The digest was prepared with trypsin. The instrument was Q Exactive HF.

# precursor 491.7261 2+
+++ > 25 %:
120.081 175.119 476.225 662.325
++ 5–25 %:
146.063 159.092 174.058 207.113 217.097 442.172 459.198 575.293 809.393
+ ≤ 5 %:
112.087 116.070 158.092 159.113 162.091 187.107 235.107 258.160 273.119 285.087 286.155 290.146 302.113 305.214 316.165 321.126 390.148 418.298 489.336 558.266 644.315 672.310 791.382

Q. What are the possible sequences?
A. [+42.0106]-MFSVWDR (prob. 0.99)

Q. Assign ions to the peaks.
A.
immonium R-NH3: 112.087
immonium F: 120.081
a1: 146.063
y1-NH3: 158.092
immonium W: 159.092
int(SV-CO): 159.113
b1: 174.058
y1: 175.119
int(SV): 187.107
int(FS-CO): 207.113
int(FS-H2O): 217.097
int(FS): 235.107
int(VW-CO): 258.160
y2-NH3: 273.119
int(VW): 286.155
y2: 290.146
int(WD): 302.113
b2: 321.126
b3-H2O: 390.148
y3-NH3: 459.198
y3: 476.225
y4-NH3: 558.266
y4: 575.293
y5-H2O: 644.315
y5: 662.325
y6-H2O: 791.382
y6: 809.393

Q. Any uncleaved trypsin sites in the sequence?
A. None present.

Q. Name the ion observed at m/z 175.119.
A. You are looking at y1 at m/z 175.119, which corresponds to the last residue (R), charge 1+.

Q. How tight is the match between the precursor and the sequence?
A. That is an error of -0.2 ppm, since the calculated m/z is 491.7262.

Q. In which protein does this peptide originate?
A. CKLF-like MARVEL transmembrane domain containing 5 (Cmtm5, D3ZQ46), residues 1 to 7.